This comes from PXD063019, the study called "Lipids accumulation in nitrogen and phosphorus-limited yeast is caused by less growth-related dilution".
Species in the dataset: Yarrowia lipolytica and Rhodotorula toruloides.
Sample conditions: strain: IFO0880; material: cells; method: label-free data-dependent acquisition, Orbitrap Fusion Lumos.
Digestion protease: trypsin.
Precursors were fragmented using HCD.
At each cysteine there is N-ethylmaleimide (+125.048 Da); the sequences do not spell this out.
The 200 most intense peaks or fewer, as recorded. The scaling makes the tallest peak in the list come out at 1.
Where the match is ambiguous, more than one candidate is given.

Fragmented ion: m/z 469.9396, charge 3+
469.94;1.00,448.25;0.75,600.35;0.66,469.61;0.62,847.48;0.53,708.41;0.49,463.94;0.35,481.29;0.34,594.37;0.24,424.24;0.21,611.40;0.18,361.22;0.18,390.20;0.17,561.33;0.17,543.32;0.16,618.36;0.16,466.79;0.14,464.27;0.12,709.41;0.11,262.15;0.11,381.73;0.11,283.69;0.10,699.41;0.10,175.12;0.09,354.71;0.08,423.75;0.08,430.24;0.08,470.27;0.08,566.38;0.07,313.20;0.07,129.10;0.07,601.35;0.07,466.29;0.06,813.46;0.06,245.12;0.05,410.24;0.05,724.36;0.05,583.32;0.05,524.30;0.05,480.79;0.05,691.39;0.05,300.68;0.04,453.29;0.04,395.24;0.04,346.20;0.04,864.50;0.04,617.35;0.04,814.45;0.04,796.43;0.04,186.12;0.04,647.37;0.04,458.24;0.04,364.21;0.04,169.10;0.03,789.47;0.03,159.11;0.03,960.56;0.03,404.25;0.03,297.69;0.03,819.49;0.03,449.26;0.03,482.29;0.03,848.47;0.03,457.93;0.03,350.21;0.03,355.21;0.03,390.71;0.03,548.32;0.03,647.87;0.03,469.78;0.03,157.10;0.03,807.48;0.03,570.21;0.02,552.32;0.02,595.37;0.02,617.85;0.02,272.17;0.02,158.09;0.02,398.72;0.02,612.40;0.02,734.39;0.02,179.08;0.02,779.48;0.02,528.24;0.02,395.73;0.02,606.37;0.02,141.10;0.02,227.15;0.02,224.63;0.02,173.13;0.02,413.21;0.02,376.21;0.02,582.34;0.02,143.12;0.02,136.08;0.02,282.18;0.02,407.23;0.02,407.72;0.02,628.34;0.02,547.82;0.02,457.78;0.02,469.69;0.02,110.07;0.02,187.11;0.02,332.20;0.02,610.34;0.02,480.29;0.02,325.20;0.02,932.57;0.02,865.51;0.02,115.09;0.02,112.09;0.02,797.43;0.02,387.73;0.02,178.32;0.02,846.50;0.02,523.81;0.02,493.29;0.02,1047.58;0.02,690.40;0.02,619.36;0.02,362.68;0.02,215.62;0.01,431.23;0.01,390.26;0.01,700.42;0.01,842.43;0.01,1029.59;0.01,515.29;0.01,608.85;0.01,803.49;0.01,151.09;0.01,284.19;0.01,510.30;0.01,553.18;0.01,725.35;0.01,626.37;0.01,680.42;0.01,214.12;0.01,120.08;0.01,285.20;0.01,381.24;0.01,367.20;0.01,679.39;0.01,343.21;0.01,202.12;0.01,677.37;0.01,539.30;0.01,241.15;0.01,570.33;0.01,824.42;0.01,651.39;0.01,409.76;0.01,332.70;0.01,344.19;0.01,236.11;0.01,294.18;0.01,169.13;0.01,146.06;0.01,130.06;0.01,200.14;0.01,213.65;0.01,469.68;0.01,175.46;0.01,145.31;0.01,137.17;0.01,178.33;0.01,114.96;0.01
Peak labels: none
Possible identities: no peptide assigned